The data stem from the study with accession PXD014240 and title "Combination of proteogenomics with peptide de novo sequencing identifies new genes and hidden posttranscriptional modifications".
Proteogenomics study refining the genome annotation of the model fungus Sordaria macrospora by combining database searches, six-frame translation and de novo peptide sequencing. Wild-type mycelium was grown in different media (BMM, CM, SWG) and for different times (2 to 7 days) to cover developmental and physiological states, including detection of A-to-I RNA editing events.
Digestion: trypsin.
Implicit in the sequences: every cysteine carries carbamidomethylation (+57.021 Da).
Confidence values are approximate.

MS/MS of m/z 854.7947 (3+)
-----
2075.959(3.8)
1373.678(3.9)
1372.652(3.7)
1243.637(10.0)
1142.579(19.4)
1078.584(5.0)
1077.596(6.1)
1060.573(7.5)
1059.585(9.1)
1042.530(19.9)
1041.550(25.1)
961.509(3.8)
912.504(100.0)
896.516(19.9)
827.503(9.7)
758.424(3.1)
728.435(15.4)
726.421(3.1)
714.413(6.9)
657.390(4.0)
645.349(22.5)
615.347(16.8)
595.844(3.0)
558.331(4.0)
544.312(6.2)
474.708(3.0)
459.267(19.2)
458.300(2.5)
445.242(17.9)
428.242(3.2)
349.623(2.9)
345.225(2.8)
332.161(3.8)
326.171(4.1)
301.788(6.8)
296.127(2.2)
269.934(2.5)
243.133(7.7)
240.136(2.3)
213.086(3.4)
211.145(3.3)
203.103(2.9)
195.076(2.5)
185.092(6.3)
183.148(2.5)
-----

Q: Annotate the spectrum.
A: 345.225: y3+; 459.267: y4+; 645.349: y5+; 758.424: y6+; 428.242: y7++; 912.504: y8+; 1041.550: y9+; 1142.579: y10+; 1243.637: y11+; 1059.585: y19++; 211.145: b2+; 445.242: b4+; 558.331: b5+; 657.390: b6+; 728.435: b7+; 827.503: b8+; 1077.596: b10+; 896.516: b9-H2O+; 183.148: a2+; 185.092: int. TT-H2O; 203.103: int. TT; 243.133: int. LE; 332.161: int. PAY; 544.312: int. PAYLV; 615.347: int. PAYLVA

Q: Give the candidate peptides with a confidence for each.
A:
1) LPAYLVAVSYLETTEGPLWNAVR | 99%